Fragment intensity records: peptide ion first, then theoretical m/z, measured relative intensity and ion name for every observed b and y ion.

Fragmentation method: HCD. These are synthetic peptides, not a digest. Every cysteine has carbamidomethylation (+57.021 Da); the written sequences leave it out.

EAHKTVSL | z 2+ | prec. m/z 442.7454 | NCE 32
110.0706 (240) [imm(H)]
132.1019 (790) [y1]
201.0870 (50) [b2]
219.1339 (1000) [y2]
338.1459 (200) [b3]
342.7056 (410) [y6++]
377.1981 (150) [b7++]
378.2242 (140) [y7++]
466.2408 (100) [b4]
547.3450 (200) [y5]
567.2885 (140) [b5]
666.3569 (70) [b6]
684.4039 (130) [y6]
753.3890 (110) [b7]

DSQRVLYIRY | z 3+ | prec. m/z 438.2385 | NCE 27
182.0812 (100) [y1]
203.0663 (60) [b2]
244.1166 (90) [b4++]
293.6508 (60) [b5++]
307.6685 (50) [y4++]
338.1823 (70) [y2]
350.1928 (20) [b6++]
451.2664 (390) [y3]
487.2259 (240) [b4]
491.7953 (150) [y7++]
555.8246 (650) [y8++]
566.3171 (40) [b9++]
586.2944 (370) [b5]
599.3406 (240) [y9++]
614.3297 (1000) [y4]
699.3784 (120) [b6]
727.4138 (220) [y5]
826.4822 (30) [y6]
862.4418 (20) [b7]

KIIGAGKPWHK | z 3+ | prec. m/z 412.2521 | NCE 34
147.1128 (273) [y1]
242.1863 (121) [b2]
284.1717 (666) [y2]
355.2704 (61) [b3]
376.7137 (61) [y6++]
412.2323 (121) [y7++]
412.2918 (30) [b4]
440.7430 (455) [y8++]
470.2510 (212) [y3]
483.3289 (30) [b5]
497.2851 (242) [y9++]
540.3504 (61) [b6]
553.8271 (61) [y10++]
567.3038 (1000) [y4]
695.3987 (30) [y5]
752.4202 (182) [y6]
823.4573 (61) [y7]
880.4788 (424) [y8]
993.5629 (30) [y9]

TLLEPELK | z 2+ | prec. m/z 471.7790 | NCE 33
147.1128 (130) [y1]
215.1390 (430) [b2]
260.1969 (360) [y2]
328.2231 (40) [b3]
389.2395 (30) [y3]
486.2922 (1000) [y4]
554.3184 (20) [b5]
615.3348 (180) [y5]
728.4189 (730) [y6]
841.5029 (40) [y7]

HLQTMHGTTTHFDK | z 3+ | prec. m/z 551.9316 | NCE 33
147.1128 (422) [y1]
251.1503 (1000) [b2]
262.1397 (711) [y2]
374.6848 (578) [y6++]
379.2088 (133) [b3]
403.1923 (355) [b7++]
409.2082 (467) [y3]
453.7162 (200) [b8++]
480.2565 (333) [b4]
504.2400 (89) [b9++]
522.2489 (467) [y9++]
546.2671 (1000) [y4]
554.7639 (156) [b10++]
587.7691 (67) [y10++]
611.2970 (622) [b5]
623.2933 (200) [b11++]
638.2930 (156) [y11++]
647.3148 (111) [y5]
696.8275 (44) [b12++]
702.3223 (222) [y12++]
748.3559 (267) [b6]
754.3410 (244) [b13++]
758.8643 (444) [y13++]
805.3774 (22) [b7]
849.4101 (200) [y7]
906.4250 (844) [b8]
1007.4727 (22) [b9]
1043.4905 (178) [y9]
1108.5204 (67) [b10]
1174.5310 (22) [y10]
1275.5786 (44) [y11]

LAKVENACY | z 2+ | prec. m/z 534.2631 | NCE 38
182.0812 (1000) [y1]
185.1284 (240) [b2]
271.1708 (20) [b5++]
313.2234 (150) [b3]
328.1923 (80) [b6++]
342.1118 (720) [y2]
363.7109 (80) [b7++]
412.2918 (420) [b4]
413.1489 (30) [y3]
541.3344 (220) [b5]
655.3774 (340) [b6]
726.4145 (450) [b7]
883.3978 (110) [y7]
886.4451 (50) [b8]
954.4349 (80) [y8]

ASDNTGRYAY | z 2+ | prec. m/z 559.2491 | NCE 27
159.0764 (430) [b2]
182.0812 (780) [y1]
253.1183 (230) [y2]
274.1034 (110) [b3]
351.6619 (40) [b7++]
388.1463 (100) [b4]
416.1816 (60) [y3]
422.7010 (30) [y7++]
433.1936 (140) [b8++]
468.7121 (100) [b9++]
480.2145 (30) [y8++]
489.1940 (130) [b5]
523.7305 (60) [y9++]
572.2827 (70) [y4]
629.3042 (1000) [y5]
702.3165 (190) [b7]
730.3519 (700) [y6]
844.3948 (620) [y7]
865.3799 (360) [b8]
936.4170 (630) [b9]
959.4218 (880) [y8]
1046.4537 (180) [y9]

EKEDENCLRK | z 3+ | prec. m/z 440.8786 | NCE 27
147.1128 (80) [y1]
258.1448 (10) [b2]
288.6679 (140) [y4++]
303.2139 (100) [y2]
345.6894 (200) [y5++]
387.1874 (50) [b3]
410.2107 (260) [y6++]
416.2980 (240) [y3]
467.7242 (280) [y7++]
532.2455 (1000) [y8++]
576.3286 (260) [y4]
587.7615 (90) [b9++]
596.2930 (130) [y9++]
690.3716 (110) [y5]

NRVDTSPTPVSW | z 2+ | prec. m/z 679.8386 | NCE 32
205.0972 (390) [y1]
271.1513 (30) [b2]
292.1292 (890) [y2]
370.2197 (20) [b3]
385.6932 (20) [b7++]
391.1976 (20) [y3]
436.2170 (40) [b8++]
484.7434 (90) [b9++]
485.2467 (170) [b4]
488.2504 (350) [y4]
534.2776 (20) [b10++]
586.2944 (100) [b5]
589.2980 (20) [y5]
673.3264 (300) [b6]
686.3508 (30) [y6]
770.3792 (20) [b7]
773.3828 (10) [y7]
871.4268 (1000) [b8]
968.4796 (20) [b9]
1067.5480 (480) [b10]
1154.5801 (170) [b11]

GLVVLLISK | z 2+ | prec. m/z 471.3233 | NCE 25
147.1128 (120) [y1]
171.1128 (540) [b2]
234.1448 (340) [y2]
270.1812 (590) [b3]
347.2289 (400) [y3]
369.2496 (290) [b4]
386.2706 (210) [y7++]
460.3130 (600) [y4]
482.3337 (160) [b5]
573.3970 (820) [y5]
595.4178 (90) [b6]
672.4655 (900) [y6]
771.5339 (1000) [y7]

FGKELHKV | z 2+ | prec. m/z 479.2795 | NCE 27
118.0863 (10) [y1]
205.0972 (40) [b2]
246.1812 (250) [y2]
333.1921 (40) [b3]
377.2345 (140) [y6++]
383.2401 (80) [y3]
405.7452 (200) [y7++]
420.7400 (1000) [b7++]
462.2347 (60) [b4]
496.3242 (50) [y4]
575.3188 (60) [b5]
625.3668 (120) [y5]
712.3777 (300) [b6]
753.4617 (70) [y6]
810.4832 (110) [y7]
840.4727 (10) [b7]